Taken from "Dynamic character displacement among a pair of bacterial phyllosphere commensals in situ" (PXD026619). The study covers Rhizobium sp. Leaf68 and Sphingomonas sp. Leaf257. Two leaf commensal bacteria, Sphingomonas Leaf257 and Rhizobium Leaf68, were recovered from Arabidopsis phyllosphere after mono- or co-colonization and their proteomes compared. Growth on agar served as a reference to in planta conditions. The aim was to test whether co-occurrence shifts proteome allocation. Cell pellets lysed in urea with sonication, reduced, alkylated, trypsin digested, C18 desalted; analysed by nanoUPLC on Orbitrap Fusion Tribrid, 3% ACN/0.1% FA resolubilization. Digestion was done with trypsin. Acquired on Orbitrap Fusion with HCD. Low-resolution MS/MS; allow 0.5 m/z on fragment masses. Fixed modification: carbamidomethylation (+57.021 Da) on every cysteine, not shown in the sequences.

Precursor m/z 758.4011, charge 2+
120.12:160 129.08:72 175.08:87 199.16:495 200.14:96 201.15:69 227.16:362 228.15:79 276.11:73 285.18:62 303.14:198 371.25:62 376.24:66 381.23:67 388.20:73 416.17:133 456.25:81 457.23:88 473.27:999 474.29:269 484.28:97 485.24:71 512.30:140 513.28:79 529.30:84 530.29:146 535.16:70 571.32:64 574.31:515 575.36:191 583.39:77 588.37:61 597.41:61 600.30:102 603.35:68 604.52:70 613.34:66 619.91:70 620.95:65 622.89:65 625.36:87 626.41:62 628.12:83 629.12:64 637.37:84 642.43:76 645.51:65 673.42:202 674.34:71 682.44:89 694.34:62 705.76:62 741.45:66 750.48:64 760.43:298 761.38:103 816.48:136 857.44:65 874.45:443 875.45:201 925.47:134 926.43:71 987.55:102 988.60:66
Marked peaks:
175.08 → y1 +R
376.24 → y4 +GSG
473.27 → y5 +P
574.31 → y6 +T
673.42 → y7 +V
760.43 → y8 +S
874.45 → y9 +N
987.55 → y10 +L
645.51 → y13^2+ +MGN
227.16 → b2 +II
529.30 → b5 +MGN
642.43 → b6 +L
456.25 → y5-17
857.44 → y9-17
512.30 → b5-17
625.36 → b6-17
925.47 → b9-17
199.16 → a2
474.29 → y5 isotope
575.36 → y6 isotope
674.34 → y7 isotope
761.38 → y8 isotope
875.45 → y9 isotope
926.43 → b9-17 isotope
988.60 → y10 isotope
Leading candidate: IIMGNLNSVTPGSGR [0.99]
Modifications: none
Calculated monoisotopic mass: 1514.7875 Da
Precursor error: +0.1 ppm
Share of listed intensity explained: 62%
Cleavages seen: 9 of 14
Source protein: Lipoprotein-releasing ABC transporter permease subunit (N4G62_06610, A0ABU5LP27)
Residues: 134-148
Measured neutral mass: 1514.788 Da
Order taken from the database: M3-N5, G12-G14